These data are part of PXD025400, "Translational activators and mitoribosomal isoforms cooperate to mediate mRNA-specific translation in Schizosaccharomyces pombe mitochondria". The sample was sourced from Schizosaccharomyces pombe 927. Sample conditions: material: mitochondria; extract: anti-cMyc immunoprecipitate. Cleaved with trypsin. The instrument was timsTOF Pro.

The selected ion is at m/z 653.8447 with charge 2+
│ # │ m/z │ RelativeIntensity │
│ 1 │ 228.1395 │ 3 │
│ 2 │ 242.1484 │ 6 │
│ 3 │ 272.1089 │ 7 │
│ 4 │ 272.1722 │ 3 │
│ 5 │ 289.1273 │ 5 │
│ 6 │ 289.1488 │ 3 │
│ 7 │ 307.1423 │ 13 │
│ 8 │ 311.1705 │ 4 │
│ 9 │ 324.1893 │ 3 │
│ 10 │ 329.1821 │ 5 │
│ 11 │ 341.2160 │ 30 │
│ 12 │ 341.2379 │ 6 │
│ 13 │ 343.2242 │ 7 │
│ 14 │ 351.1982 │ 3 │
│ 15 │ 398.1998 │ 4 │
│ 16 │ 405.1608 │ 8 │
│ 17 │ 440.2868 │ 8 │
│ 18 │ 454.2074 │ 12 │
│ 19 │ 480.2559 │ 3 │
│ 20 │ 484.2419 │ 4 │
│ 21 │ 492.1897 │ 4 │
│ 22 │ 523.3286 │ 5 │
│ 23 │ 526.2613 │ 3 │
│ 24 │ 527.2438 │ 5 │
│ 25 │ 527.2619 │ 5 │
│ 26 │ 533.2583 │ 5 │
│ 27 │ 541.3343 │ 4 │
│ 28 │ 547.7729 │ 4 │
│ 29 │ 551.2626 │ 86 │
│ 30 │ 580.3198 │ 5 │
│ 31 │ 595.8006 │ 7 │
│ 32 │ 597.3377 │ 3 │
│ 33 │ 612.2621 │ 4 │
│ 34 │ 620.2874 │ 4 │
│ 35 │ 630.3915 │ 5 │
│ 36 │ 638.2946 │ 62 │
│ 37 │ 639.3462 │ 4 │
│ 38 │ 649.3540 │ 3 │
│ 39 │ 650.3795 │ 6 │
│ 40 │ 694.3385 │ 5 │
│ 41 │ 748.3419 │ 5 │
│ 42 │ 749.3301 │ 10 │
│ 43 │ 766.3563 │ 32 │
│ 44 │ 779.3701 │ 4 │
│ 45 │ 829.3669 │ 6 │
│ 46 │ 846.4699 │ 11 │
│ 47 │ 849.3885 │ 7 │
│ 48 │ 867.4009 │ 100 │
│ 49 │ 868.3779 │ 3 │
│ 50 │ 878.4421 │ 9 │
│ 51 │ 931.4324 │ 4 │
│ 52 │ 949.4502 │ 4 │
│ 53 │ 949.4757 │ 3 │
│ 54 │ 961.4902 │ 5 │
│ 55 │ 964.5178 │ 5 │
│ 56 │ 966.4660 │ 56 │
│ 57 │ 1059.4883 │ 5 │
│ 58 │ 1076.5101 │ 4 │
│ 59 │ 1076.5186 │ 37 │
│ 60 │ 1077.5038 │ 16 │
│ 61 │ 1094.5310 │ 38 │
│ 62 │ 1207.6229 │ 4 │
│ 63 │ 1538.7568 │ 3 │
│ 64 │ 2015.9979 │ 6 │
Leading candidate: VLQVTQSPFC[+57.0215]K
Conf.: 0.99
PTMs: carbamidomethylation on C10
Molecular formula: C58H95N15O17S
Calculated monoisotopic mass: 1305.6751 Da
Error: -0.2 ppm
Share of listed intensity explained: 77%
Backbone bonds with an ion: 9 of 10
Protein: Endoplasmic reticulum transmembrane helix translocase (cta4, O14072)
Position in protein: 345-355
Organism: Schizosaccharomyces pombe
Observed mass: 1305.675 Da
Order not shown by the fragments: C10-K11
Peak assignments: 867.4009 -> y7, 551.2626 -> y4, 638.2946 -> y5, 966.4660 -> y8, 1094.5310 -> y9, 1076.5186 -> y9-H2O, 766.3563 -> y6, 341.2160 -> b3, 1077.5038 -> y9-NH3, 307.1423 -> y2, 454.2074 -> y3, 749.3301 -> y6-NH3, 405.1608 -> int(PFC[+57.0215]), 440.2868 -> b4, 849.3885 -> y7-H2O, 595.8006 -> y10-NH3^2, 242.1484 -> int(LQ), 523.3286 -> b5-H2O, 748.3419 -> y6-H2O, 329.1821 -> int(QVT), 1207.6229 -> y10, 620.2874 -> y5-H2O, 492.1897 -> int(SPFC[+57.0215]), 547.7729 -> y9^2, 949.4502 -> y8-NH3, 311.1705 -> int(QVT-H2O), 541.3343 -> b5, 324.1893 -> b3-NH3